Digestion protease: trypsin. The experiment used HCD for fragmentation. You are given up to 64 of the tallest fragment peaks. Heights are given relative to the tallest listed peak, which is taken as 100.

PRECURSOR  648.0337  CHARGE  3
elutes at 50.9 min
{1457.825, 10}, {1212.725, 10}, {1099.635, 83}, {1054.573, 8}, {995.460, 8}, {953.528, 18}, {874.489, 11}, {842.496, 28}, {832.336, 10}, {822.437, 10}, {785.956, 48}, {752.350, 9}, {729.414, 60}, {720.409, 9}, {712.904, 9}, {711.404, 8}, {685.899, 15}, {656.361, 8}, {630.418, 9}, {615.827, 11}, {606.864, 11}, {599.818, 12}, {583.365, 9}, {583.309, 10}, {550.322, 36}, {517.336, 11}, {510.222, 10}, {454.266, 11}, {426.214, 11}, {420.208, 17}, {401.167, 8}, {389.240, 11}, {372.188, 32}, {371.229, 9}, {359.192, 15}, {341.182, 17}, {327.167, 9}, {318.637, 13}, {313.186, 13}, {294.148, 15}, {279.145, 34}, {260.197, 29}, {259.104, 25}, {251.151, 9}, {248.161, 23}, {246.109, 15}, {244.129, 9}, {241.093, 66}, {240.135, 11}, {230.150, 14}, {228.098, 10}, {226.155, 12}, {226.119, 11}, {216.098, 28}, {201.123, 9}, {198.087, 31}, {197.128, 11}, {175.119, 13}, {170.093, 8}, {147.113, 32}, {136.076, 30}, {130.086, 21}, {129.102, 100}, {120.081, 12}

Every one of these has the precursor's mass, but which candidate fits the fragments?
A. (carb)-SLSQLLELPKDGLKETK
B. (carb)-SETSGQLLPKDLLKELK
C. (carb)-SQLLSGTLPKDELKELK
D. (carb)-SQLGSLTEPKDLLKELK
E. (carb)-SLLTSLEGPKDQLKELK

Pick C, (carb)-SQLLSGTLPKDELKELK. Tally of matched b and y ions: 4 for A, 5 for B, 17 for C, 11 for D and 6 for E.

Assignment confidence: confident
Ions assigned: 129.102: y1-18 | 1099.635: y9 | 241.093: b2-18 | 729.414: y13^2 | 785.956: y14^2 | 550.322: y9^2 | 147.113: y1 | 372.188: b3 | 260.197: y2 | 842.496: y15^2 | 259.104: b2 | 130.086: y1-17 | 341.182: int. PKD | 359.192: int. LSGT | 685.899: y12^2 | 246.109: int. SGT | 226.155: int. PK | 874.489: y7 | 517.336: y4 | 606.864: y10^2 | 454.266: int. LPKD | 389.240: y3 | 583.309: b11-18^2 | 228.098: int. SGT-18 | 1457.825: y13 | 1212.725: y10 | 371.229: y3-18 | 244.129: int. KD | 201.123: int. LS | 720.409: y13-18^2 | 630.418: y5 | 711.404: int. PKDELK